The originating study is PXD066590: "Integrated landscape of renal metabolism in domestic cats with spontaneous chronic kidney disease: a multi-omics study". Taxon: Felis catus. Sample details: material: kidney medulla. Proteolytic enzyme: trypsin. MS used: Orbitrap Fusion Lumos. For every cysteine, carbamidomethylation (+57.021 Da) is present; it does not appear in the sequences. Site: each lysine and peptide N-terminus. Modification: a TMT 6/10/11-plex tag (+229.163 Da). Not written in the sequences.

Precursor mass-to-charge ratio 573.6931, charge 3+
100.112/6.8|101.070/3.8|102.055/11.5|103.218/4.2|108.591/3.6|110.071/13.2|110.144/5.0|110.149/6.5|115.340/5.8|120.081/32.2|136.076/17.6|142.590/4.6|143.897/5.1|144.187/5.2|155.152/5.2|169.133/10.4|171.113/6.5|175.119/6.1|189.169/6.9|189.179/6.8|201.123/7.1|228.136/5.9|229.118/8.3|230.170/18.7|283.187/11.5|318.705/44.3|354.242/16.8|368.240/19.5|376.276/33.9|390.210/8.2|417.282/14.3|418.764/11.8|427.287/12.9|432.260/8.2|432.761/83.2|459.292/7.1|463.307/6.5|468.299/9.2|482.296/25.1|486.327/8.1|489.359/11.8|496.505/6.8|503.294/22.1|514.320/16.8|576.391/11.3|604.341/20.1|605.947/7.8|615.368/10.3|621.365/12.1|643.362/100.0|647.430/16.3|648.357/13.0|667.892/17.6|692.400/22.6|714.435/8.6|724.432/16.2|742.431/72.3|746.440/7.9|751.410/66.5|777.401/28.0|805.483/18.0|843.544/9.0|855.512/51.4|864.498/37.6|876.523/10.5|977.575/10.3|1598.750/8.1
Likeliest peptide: MFLALAPVASIK [firm, 99%]
PTMs: only the fixed ones
Molecular formula: C76[13C]8H141N15[15N]2O18S
Theoretical neutral mass: 1718.0570 Da
Error: +0.3 ppm
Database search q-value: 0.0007
Organism: Felis catus
Observed mass: 1718.057 Da
Order not fixed by the main ion series: M1-L3, P7-V8
Annotated peaks: imm(F) (120.081), intact tag (230.170), y1 (376.276), y2 (489.359), y3 (576.391), b3 (621.365), y4 (647.430), b4 (692.400), b5 (805.483), y6 (843.544), b6 (876.523)